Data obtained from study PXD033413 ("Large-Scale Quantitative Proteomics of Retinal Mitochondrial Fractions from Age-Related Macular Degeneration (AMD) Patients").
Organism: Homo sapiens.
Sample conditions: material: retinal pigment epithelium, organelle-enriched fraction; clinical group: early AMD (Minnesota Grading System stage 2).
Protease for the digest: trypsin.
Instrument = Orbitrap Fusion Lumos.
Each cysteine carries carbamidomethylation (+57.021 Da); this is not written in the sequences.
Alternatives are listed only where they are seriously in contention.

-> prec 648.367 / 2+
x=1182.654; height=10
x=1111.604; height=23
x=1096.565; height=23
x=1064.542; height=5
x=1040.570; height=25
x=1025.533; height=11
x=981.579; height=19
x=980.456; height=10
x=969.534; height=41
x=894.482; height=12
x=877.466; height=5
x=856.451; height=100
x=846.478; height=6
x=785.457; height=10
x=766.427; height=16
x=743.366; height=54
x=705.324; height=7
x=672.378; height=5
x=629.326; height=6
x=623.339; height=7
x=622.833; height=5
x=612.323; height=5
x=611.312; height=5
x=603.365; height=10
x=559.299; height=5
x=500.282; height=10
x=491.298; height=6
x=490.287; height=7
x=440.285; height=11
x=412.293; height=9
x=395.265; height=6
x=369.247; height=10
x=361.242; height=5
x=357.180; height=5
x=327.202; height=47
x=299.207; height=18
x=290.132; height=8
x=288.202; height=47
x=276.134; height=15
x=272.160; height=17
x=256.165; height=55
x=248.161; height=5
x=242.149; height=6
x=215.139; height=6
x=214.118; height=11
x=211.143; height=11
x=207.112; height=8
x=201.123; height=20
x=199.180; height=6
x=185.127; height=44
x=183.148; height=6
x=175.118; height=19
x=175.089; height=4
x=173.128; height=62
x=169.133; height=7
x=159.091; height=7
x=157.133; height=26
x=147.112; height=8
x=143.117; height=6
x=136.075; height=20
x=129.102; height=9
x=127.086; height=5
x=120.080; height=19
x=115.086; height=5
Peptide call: IAAAILNT[+27.9949]PDLR, 0.90
Formula: C57H98N16O18
Theoretical neutral mass: 1294.7245 Da
Matched intensity: 56%
Cleavages seen: 10 of 11
Explained peaks: a2 (157.13), y1 (175.12), b2 (185.13), internal AAA (214.12), b3 (256.17), y2 (288.20), a4 (299.21), b4 (327.20), internal AAIL (369.25), a5 (412.29), b5 (440.29), y4 (500.28), y5-H2O (611.31), y5 (629.33), y6 (743.37), y7 (856.45), y8 (969.53), y9 (1040.57), y10 (1111.60), y11 (1182.65)